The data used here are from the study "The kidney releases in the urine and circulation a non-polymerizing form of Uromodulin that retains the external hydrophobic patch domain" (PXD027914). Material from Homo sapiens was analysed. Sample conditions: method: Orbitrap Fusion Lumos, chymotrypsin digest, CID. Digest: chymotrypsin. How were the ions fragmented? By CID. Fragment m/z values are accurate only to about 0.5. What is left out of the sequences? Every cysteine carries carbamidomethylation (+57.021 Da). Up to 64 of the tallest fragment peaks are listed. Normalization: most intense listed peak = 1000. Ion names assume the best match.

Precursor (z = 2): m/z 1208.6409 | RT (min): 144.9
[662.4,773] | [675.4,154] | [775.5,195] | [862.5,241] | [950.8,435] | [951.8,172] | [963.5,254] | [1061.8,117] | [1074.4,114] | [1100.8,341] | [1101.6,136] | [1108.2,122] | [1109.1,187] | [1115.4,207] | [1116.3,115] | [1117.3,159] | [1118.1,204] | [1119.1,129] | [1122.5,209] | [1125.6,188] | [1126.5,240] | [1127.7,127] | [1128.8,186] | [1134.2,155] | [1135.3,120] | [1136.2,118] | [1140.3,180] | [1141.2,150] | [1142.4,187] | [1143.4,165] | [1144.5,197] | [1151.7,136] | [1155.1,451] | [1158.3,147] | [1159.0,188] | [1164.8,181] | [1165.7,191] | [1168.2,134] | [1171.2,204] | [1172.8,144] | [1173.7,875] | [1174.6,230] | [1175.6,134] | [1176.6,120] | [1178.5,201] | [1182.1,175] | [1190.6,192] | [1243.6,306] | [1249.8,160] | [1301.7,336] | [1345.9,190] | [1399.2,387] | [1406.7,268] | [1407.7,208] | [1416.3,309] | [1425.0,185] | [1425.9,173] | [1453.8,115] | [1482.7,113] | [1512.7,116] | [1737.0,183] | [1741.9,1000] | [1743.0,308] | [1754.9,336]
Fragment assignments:
662.4,y6
775.5,y7
862.5,y8
963.5,y9
1173.7,y11
1301.7,y12
1741.9,y16
675.4,b6
1115.4,b10
1243.6,b11
1453.8,b13
1754.9,b16
1737.0,b16-H2O
1116.3,b10 iso1
1174.6,y11 iso1
1743.0,y16 iso1
Potential peptides:
#1 IFVTDVPDDIQPITSLPGVARY (0.90)
Modified residues: none; Theoretical neutral mass: 2415.2686 Da; Error: -0.6 ppm; Explained intensity: 38%; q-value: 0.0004; Observed mass: 2415.267 Da; Peptide ends: one end was not made by the enzyme